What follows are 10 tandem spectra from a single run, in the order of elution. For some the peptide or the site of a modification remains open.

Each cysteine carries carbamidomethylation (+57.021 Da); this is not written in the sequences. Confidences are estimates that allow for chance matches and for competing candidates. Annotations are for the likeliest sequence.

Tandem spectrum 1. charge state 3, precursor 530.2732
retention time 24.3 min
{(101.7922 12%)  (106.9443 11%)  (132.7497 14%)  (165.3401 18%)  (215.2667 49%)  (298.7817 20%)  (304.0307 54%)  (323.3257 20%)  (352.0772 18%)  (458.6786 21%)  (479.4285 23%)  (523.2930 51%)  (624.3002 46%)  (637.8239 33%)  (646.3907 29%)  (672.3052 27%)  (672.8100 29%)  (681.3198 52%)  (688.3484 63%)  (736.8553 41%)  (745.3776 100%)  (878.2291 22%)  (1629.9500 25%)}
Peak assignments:
ion	m/z
y(13) 2+	745.3776
y(12) 2+	688.3484
y(9) 2+	523.2930
y(13)-NH3 2+	736.8553
y(11) 2+	637.8239
y(5)	646.3907
b(7)	672.3052
What it could be:
1) VNTNDAGRDETLRK (fairly confident)
Modified residues: none
Monoisotopic mass: 1587.7965 Da
Bond coverage: 6 of 13
Protein match: YceI-like domain protein (HCBAA847_2166, A0AAI8MQV1)
Protein's organism: Helicobacter cinaedi
Precursor neutral mass: 1587.798 Da

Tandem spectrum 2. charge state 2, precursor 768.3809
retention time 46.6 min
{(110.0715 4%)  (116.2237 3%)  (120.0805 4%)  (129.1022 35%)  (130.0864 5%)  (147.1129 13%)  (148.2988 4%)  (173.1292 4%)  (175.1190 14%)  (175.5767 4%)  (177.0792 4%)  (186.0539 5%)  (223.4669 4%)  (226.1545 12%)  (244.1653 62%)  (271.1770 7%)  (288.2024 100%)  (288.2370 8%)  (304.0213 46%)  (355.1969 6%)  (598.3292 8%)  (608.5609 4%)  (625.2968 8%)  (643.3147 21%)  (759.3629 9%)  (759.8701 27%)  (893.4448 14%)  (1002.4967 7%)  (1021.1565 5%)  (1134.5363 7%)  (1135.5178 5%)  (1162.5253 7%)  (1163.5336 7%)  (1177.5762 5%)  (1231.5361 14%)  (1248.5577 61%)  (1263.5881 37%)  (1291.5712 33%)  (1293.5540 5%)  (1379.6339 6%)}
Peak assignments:
ion	m/z
y(2)	288.2024
b(11)	1248.5577
parent-NH3 2+	759.8701
b(6)	643.3147
y(7)	893.4448
y(1)	175.1190
b(11)-NH3	1231.5361
y(2)-NH3	271.1770
F immonium	120.0805
What it could be:
1) RVANSDNTQFDLR (fairly confident)
Modified residues: none
Monoisotopic mass: 1534.7488 Da
Bond coverage: 3 of 12
Protein match: Fructose-1,6-bisphosphate aldolase, class II (fba, A0ABN0BAG8)
Protein's organism: Helicobacter cinaedi
Precursor neutral mass: 1534.747 Da

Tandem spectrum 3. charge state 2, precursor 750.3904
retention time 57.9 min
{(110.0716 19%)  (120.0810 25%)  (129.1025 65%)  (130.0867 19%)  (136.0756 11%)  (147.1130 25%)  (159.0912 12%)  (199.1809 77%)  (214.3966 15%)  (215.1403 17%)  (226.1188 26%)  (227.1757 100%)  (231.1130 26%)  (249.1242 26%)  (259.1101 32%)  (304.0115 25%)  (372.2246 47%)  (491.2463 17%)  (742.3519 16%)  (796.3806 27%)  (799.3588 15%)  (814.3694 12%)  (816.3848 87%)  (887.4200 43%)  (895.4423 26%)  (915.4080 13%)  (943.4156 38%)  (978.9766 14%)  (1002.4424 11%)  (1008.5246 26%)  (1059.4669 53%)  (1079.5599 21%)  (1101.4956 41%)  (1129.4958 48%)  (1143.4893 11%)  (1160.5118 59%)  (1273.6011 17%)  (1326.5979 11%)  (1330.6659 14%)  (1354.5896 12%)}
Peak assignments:
ion	m/z
b(2)	227.1757
y(8)	816.3848
a(2)	199.1809
y(1)-H2O	129.1025
y(12)	1160.5118
y(11)	1059.4669
y(9)	887.4200
y(1)	147.1130
y(1)-NH3	130.0867
y(13)	1273.6011
int. IT	215.1403
y(5)	491.2463
y(8)-NH3	799.3588
y(10)	1002.4424
y(12)-NH3	1143.4893
What it could be:
1) LLITGDAPNNGAESK (confident)
Modified residues: none
Monoisotopic mass: 1498.7627 Da
Bond coverage: 8 of 14
Protein match: Citrate synthase (gltA, A0AAI8ML63)
Protein's organism: Helicobacter cinaedi
Precursor neutral mass: 1498.766 Da

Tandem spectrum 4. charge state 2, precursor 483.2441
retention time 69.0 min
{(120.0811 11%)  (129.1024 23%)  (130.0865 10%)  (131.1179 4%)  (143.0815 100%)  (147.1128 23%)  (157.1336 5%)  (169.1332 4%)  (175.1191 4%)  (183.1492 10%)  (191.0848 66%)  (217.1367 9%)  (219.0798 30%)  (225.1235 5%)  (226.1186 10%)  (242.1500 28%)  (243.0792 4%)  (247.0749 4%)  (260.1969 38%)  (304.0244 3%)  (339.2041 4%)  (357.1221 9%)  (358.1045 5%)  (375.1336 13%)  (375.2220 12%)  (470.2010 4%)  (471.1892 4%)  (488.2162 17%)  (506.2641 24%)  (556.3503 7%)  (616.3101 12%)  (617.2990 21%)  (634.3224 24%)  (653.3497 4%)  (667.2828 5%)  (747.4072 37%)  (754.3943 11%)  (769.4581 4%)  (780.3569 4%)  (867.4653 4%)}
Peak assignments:
ion	m/z
a(2)	191.0848
y(2)	260.1969
y(6)	747.4072
b(2)	219.0798
int. IQ	242.1500
y(5)	634.3224
y(4)	506.2641
y(1)	147.1128
y(1)-H2O	129.1024
y(5)-NH3	617.2990
int. IQMD	488.2162
int. QMD	375.1336
y(3)	375.2220
y(5)-H2O	616.3101
y(1)-NH3	130.0865
int. MD	247.0749
What it could be:
1) SMIQMDIK (confident)
Modified residues: none
Monoisotopic mass: 964.4722 Da
Bond coverage: 6 of 7
Protein match: Flagellin (flaA_1, A0AAI8MLL7)
Protein's organism: Helicobacter cinaedi
Precursor neutral mass: 964.474 Da

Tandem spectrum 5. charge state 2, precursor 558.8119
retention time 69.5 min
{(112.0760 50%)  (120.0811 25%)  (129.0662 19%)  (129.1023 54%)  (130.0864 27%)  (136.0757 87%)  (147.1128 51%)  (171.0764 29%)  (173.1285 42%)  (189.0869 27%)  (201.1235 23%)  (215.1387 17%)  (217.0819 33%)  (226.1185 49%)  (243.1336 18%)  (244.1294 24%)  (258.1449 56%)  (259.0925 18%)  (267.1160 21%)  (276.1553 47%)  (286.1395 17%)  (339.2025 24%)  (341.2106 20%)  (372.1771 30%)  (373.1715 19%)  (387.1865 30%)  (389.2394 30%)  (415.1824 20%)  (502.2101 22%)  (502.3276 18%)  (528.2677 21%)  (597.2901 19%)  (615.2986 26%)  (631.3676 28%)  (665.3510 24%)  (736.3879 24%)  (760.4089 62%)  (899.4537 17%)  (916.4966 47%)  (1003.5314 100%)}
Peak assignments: none made
What it could be: unknown
Precursor neutral mass: 1115.609 Da

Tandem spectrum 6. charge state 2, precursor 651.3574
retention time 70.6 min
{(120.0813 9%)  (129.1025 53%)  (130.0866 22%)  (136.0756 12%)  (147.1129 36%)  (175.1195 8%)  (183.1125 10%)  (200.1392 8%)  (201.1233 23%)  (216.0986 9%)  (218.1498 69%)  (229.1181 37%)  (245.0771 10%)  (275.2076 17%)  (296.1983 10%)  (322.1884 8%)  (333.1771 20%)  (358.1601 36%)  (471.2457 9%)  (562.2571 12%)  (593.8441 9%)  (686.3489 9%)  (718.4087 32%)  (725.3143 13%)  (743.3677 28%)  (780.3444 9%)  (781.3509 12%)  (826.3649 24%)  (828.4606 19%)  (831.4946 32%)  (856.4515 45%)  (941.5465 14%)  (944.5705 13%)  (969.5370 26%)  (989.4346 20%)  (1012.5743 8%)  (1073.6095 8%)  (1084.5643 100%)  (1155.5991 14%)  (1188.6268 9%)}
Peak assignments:
ion	m/z
b(10)	1084.5643
y(2)	218.1498
y(1)-H2O	129.1025
b(8)	856.4515
int. ID	229.1181
y(1)	147.1129
b(7)	743.3677
b(9)	969.5370
y(2)-NH3	201.1233
y(1)-NH3	130.0866
y(3)	333.1771
a(8)	828.4606
b(11)	1155.5991
a(9)	941.5465
y(11) 2+	593.8441
b(6)	686.3489
y(2)-H2O	200.1392
What it could be:
1) DSDRVIGIIDAK (confident)
Modified residues: none
Monoisotopic mass: 1300.6987 Da
Bond coverage: 7 of 11
Protein match: Septum site-determining protein MinD (minD, A0AAI8MPW2)
Protein's organism: Helicobacter cinaedi
Precursor neutral mass: 1300.700 Da

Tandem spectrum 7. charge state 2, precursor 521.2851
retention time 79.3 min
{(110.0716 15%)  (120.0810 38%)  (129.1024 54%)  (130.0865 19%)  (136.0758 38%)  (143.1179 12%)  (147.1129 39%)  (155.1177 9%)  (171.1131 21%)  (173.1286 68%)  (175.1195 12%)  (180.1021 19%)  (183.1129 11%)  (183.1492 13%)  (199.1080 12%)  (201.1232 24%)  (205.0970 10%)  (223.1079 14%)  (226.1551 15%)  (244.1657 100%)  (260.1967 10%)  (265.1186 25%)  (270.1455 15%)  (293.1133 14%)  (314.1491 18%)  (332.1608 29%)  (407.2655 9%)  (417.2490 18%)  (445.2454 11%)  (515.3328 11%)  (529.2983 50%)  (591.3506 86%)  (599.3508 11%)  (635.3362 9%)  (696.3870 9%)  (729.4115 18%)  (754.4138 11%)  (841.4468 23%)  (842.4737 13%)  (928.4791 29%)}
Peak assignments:
ion	m/z
y(5)	591.3506
a(2)	173.1286
y(1)-H2O	129.1024
y(1)	147.1129
F immonium	120.0810
Y immonium	136.0758
y(8)	928.4791
int. PSF	332.1608
b(2)	201.1232
y(7)	841.4468
y(1)-NH3	130.0865
int. PSF-H2O	314.1491
b(3)-H2O	270.1455
b(2)-H2O	183.1129
y(6)	754.4138
int. PSFI	445.2454
y(2)	260.1967
y(3)	407.2655
What it could be:
1) LSSYPSFIK (confident)
Modified residues: none
Monoisotopic mass: 1040.5542 Da
Bond coverage: 7 of 8
Protein match: Aspartate ammonia-lyase (aspA, A0AAI8QH55)
Protein's organism: Helicobacter cinaedi
Precursor neutral mass: 1040.556 Da

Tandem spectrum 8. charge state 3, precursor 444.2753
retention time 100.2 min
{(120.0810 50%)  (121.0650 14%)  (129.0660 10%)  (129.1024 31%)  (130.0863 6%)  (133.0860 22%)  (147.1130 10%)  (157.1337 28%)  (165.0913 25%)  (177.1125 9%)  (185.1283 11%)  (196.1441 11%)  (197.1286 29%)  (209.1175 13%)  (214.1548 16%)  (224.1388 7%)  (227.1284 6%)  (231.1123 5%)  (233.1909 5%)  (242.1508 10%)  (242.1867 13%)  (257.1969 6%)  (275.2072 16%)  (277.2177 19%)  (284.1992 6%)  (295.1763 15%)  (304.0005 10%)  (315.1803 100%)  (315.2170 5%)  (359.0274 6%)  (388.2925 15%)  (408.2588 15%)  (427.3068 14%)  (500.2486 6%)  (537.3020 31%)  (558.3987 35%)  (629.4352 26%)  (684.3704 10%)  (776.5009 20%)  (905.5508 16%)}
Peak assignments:
ion	m/z
F immonium	120.0810
y(5)	558.3987
y(1)-H2O	129.1024
b(5)-H2O	537.3020
int. IA-CO	157.1337
y(6)	629.4352
y(7)	776.5009
y(8)	905.5508
a(2)	214.1548
y(2)	275.2072
b(4)-H2O	408.2588
b(3)-H2O	295.1763
y(3)	388.2925
int. LK	242.1867
int. IA	185.1283
int. AG	129.0660
y(1)	147.1130
b(6)-H2O	684.3704
b(2)	242.1508
b(2)-H2O	224.1388
int. GLL	284.1992
y(2)-H2O	257.1969
y(1)-NH3	130.0863
y(6) 2+	315.2170
What it could be:
1) QIAIEFAGLLKK (confident)
Modified residues: none
Monoisotopic mass: 1329.8020 Da
Bond coverage: 8 of 11
Protein match: Large ribosomal subunit protein uL18 (rplR, A0AAI8MM60)
Protein's organism: Helicobacter cinaedi
Precursor neutral mass: 1329.804 Da

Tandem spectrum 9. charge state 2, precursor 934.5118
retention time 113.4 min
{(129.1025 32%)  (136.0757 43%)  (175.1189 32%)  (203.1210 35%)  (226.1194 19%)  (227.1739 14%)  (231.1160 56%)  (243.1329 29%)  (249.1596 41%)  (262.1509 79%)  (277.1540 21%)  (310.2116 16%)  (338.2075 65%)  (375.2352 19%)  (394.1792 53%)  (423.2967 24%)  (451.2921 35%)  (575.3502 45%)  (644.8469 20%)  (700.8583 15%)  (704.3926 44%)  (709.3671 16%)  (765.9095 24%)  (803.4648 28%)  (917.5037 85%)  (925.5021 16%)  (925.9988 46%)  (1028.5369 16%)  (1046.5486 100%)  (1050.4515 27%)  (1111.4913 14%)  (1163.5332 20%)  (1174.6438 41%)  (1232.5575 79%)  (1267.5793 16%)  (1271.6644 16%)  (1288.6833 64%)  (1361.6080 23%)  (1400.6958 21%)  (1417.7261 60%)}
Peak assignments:
ion	m/z
y(9)	1046.5486
y(8)	917.5037
y(2)	262.1509
b(3)	338.2075
y(11)	1288.6833
y(12)	1417.7261
parent-NH3 2+	925.9988
y(5)	575.3502
y(6)	704.3926
y(10)	1174.6438
b(4)	451.2921
y(1)	175.1189
int. IE	243.1329
y(7)	803.4648
a(4)	423.2967
y(13) 2+	765.9095
y(12)-NH3	1400.6958
y(11) 2+	644.8469
y(3)	375.2352
parent-H2O 2+	925.5021
y(11)-NH3	1271.6644
y(9)-H2O	1028.5369
a(3)	310.2116
y(12) 2+	709.3671
y(12)-NH3 2+	700.8583
int. II	227.1739
What it could be:
1) [Gln->pyro-Glu]-QIIIENKENVESLLSR (confident)
Modified residues: cyclisation to pyroglutamate on the N-terminus
Monoisotopic mass: 1867.0051 Da
Bond coverage: 12 of 15
Protein match: Methyl-accepting chemotaxis protein (HCBAA847_1288, A0AAI8MNK5)
Protein's organism: Helicobacter cinaedi
Precursor neutral mass: 1867.009 Da

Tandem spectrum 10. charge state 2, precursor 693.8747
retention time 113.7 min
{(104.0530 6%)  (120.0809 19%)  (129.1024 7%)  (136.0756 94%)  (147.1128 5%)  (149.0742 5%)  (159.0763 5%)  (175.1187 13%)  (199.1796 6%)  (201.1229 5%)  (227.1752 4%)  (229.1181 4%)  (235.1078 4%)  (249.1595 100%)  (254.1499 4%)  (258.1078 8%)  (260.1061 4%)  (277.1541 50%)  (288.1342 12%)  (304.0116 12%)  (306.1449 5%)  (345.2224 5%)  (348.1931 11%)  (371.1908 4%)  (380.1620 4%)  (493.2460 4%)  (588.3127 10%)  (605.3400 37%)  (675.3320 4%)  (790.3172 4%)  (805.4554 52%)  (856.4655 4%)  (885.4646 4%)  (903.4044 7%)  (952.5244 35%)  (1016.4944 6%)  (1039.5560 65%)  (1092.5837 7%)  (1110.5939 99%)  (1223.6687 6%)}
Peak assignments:
ion	m/z
a(2)	249.1595
y(10)	1110.5939
Y immonium	136.0756
y(9)	1039.5560
y(7)	805.4554
b(2)	277.1541
y(5)	605.3400
y(8)	952.5244
F immonium	120.0809
y(1)	175.1187
int. ASF-H2O	288.1342
b(3)	348.1931
y(5)-NH3	588.3127
y(10)-H2O	1092.5837
y(11)	1223.6687
int. LS	201.1229
int. AS	159.0763
y(3)	345.2224
int. ASF	306.1449
int. SF	235.1078
What it could be:
1) YLASFLSPYGIR (confident)
Modified residues: none
Monoisotopic mass: 1385.7343 Da
Bond coverage: 8 of 11
Protein match: 3-oxoacyl-[acyl-carrier-protein] reductase (HCBAA847_0755, A0AAI8QGS3)
Protein's organism: Helicobacter cinaedi
Precursor neutral mass: 1385.735 Da

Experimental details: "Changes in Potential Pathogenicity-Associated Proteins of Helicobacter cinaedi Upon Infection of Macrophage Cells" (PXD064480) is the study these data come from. Origin (species): Helicobacter cinaedi CCUG 18818 = ATCC BAA-847. Bacterial cells lysed in SDS/urea, reduced with DTT, alkylated with iodoacetamide, trypsin digested, StageTip desalted; nanoLC on 50 cm C18 column, Q Exactive HF-X DDA top-15 HCD; Mascot and X! Tandem search. Conditions of this sample: strain: ATCC BAA-847. Protease used: trypsin.